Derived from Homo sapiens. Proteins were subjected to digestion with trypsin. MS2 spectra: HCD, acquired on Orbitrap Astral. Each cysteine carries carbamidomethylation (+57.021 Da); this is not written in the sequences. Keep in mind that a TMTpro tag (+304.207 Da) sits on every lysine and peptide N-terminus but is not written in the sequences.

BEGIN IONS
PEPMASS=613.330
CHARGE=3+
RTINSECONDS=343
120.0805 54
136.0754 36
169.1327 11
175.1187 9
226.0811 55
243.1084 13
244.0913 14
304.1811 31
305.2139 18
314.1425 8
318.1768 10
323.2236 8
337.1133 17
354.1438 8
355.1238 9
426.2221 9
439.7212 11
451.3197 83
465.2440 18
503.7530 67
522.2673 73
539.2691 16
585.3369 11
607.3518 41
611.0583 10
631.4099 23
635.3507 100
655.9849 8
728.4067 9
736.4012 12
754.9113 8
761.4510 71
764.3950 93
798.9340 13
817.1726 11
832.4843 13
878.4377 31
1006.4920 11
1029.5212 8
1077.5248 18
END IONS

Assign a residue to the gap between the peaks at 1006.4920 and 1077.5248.
It works out to 71.0328, which fits alanine (A) (residue mass 71.0371).

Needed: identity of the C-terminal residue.
K, that is, lysine.

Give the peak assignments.
imm(F) at 120.0805, imm(Y) at 136.0754, internal EN-H2O at 226.0811, internal NQ at 243.1084, internal EN at 244.0913, whole tag at 305.2139, y1 at 451.3197, b1 at 465.2440, b2 at 522.2673, a3 at 607.3518, b3 at 635.3507, a4 at 736.4012, y3 at 761.4510, b4 at 764.3950, y4 at 832.4843, b5 at 878.4377, b6 at 1006.4920, b7 at 1077.5248

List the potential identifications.
CGIENQAFYK - 0.99